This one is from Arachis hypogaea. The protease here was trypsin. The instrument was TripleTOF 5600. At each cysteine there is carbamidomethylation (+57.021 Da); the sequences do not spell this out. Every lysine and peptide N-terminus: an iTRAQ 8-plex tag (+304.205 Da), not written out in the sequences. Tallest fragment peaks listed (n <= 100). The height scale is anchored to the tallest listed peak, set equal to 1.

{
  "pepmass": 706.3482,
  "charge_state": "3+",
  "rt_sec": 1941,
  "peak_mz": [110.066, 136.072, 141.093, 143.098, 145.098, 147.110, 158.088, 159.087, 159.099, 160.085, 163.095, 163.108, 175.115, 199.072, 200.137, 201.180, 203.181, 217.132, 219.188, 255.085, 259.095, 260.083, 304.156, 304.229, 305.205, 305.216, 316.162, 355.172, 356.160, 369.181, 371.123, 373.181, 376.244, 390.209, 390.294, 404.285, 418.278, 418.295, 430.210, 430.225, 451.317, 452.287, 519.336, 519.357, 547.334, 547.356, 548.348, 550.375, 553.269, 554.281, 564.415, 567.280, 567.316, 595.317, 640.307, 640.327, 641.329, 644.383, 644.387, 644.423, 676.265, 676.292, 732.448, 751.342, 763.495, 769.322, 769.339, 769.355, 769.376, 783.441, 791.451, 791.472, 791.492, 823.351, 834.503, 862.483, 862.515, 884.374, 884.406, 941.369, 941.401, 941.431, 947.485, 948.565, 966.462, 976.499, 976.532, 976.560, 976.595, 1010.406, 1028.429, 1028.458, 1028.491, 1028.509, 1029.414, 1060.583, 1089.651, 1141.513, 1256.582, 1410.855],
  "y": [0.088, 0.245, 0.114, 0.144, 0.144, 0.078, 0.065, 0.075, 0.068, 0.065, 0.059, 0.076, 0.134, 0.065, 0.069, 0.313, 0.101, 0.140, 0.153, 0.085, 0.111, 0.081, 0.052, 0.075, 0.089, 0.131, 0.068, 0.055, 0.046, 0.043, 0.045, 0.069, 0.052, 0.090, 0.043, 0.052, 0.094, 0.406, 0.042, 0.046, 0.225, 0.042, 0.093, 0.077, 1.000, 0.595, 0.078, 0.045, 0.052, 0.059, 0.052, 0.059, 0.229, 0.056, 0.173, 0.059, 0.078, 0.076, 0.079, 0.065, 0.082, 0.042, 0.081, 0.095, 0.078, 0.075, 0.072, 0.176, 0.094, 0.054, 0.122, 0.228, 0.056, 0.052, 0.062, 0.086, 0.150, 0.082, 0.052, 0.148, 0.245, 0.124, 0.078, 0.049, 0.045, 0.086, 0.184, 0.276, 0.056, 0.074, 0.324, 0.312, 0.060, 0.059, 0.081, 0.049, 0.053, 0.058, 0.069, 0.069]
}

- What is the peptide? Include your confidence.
  LEPFANLSGDESYQSR, probability 99%

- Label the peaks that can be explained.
  316.16 -> internal-PFA | 373.18 -> y3-NH3 | 390.21 -> y3 | 418.30 -> b1 | 430.21 -> internal-PFAN | 519.34 -> a2 | 547.33 -> b2 | 553.27 -> y4 | 640.31 -> y5 | 644.39 -> b3 | 751.34 -> y6-H2O | 769.36 -> y6 | 791.45 -> b4 | 834.50 -> a5 | 862.48 -> b5 | 884.37 -> y7 | 941.40 -> y8 | 976.53 -> b6 | 1010.41 -> y9-H2O | 1028.43 -> y9 | 1141.51 -> y10

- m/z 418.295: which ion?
  It is b1 at m/z 418.295: the first residue (L), charge 1+.

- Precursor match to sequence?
  The expected m/z is 706.3533, making the error -7.2 ppm.

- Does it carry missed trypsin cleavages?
  None.

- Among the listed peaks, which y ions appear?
  y3, y4, y5, y6, y7, y8, y9 and y10.